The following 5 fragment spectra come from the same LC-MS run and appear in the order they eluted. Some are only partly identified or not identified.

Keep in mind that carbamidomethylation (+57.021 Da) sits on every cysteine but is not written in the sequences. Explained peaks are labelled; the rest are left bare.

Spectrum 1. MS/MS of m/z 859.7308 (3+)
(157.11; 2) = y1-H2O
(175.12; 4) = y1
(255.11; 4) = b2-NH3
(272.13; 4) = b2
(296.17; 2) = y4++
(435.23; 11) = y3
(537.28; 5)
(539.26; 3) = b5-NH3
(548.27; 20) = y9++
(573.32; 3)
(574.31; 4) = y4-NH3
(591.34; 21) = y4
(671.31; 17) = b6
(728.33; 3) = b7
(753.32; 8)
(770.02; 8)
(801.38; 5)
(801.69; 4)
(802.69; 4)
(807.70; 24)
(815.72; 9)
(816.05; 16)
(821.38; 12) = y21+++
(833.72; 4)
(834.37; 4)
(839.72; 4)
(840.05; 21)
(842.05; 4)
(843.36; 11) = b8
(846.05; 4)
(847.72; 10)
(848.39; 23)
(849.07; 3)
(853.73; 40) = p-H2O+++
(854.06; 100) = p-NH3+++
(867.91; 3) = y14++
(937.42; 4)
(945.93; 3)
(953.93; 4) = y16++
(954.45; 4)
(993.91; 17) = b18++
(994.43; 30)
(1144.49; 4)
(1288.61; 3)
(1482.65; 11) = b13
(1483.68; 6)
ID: DRGINDGDYVYVDGNPVDRPYR and a sodium ion in place of a proton (+21.982 Da), position not fixed by the fragments - tentative
Precursor neutral mass: 2576.171 Da

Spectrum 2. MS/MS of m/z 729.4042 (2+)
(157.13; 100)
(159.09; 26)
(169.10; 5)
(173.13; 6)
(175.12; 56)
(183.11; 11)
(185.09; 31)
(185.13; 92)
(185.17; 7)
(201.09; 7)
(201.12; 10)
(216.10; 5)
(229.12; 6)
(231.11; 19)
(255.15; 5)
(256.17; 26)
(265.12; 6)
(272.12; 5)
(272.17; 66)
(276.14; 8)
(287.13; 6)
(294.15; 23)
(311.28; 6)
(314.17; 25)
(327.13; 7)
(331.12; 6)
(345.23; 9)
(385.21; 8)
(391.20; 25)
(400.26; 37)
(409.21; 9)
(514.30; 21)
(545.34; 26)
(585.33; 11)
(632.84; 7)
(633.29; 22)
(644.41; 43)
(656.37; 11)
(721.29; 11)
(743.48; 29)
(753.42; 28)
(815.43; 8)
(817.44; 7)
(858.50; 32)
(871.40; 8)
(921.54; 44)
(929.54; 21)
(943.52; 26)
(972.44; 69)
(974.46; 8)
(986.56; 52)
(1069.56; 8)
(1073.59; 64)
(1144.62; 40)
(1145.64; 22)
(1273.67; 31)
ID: no reliable match
Precursor neutral mass: 1456.794 Da

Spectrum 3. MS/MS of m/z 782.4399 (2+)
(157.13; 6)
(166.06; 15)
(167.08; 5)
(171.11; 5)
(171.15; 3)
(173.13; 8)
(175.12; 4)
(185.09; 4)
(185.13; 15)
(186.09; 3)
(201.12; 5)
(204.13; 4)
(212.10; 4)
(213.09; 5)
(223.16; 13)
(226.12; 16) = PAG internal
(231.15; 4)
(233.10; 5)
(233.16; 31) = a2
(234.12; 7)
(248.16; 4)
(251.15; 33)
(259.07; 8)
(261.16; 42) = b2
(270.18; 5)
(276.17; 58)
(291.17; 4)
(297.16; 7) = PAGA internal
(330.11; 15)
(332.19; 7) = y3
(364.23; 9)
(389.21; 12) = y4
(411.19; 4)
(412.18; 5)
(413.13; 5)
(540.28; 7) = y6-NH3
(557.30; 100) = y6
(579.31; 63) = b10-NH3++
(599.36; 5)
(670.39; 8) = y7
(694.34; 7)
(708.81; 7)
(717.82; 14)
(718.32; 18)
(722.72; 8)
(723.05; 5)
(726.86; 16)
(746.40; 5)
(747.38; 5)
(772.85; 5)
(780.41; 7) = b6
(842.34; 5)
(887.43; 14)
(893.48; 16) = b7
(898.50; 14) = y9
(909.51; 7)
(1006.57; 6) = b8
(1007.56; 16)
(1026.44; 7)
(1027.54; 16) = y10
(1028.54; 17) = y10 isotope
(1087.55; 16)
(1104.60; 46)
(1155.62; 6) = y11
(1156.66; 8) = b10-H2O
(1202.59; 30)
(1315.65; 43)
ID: LFFKEDIIPAGANK selected as M+1 - firm
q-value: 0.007 | From protein: NADH-quinone oxidoreductase subunit H (nuoH, D8PAX2) | Precursor neutral mass: 1562.865 Da (M+1 peak) | Residues the ladder does not order: L1-F2, P9-A10, A12-K14

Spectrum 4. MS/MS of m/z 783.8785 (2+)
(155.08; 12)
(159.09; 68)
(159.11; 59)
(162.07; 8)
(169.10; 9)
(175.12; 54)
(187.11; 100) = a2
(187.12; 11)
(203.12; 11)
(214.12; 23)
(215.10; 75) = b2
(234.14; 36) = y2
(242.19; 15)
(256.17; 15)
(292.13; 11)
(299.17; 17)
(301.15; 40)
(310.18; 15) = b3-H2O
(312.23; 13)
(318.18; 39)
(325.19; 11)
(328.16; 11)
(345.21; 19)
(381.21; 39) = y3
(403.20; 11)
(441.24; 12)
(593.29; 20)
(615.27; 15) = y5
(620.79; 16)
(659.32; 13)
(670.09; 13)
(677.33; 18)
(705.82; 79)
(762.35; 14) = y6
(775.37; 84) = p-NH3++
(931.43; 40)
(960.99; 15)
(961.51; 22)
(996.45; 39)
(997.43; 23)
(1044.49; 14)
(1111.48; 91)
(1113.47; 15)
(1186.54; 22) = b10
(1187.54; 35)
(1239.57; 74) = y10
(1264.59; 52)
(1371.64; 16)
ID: DVIADYKFPDFSK plus a sodium ion in place of a proton (+21.982 Da), site not determined - good
Precursor neutral mass: 1565.742 Da

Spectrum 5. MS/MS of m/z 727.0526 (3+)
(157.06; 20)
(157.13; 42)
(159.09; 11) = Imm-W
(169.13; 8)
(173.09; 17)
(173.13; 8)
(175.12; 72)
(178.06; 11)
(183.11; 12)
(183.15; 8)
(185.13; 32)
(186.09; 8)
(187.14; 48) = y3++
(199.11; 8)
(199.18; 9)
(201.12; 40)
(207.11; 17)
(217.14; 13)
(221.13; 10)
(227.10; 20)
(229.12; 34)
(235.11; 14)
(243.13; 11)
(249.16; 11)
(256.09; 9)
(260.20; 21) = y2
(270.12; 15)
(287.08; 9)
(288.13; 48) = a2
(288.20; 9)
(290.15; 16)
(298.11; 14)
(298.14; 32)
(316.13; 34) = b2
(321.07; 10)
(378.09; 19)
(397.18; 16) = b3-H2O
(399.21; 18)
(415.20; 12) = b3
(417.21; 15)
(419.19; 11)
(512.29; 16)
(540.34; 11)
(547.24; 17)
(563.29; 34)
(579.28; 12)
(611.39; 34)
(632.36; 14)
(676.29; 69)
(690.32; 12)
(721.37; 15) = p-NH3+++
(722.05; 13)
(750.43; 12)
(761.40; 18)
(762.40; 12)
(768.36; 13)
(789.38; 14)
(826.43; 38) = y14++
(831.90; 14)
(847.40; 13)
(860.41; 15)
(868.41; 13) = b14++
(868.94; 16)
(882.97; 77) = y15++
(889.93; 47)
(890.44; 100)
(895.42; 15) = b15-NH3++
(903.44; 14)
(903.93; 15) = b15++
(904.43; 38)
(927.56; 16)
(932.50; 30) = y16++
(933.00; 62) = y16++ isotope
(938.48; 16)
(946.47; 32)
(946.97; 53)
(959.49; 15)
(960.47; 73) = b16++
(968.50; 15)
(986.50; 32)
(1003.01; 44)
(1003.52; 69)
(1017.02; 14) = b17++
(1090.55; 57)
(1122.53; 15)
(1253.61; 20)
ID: EWVLENQANRPVYNALLK plus a sodium ion in place of a proton (+21.982 Da), site not determined - tentative
Precursor neutral mass: 2178.136 Da

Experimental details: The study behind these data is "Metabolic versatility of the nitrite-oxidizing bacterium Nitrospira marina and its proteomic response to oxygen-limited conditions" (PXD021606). Sample species: Nitrospira marina Nb-295. Sample conditions: strain: Nb-295; material: cells. The sample was digested using trypsin. Measured on Q Exactive.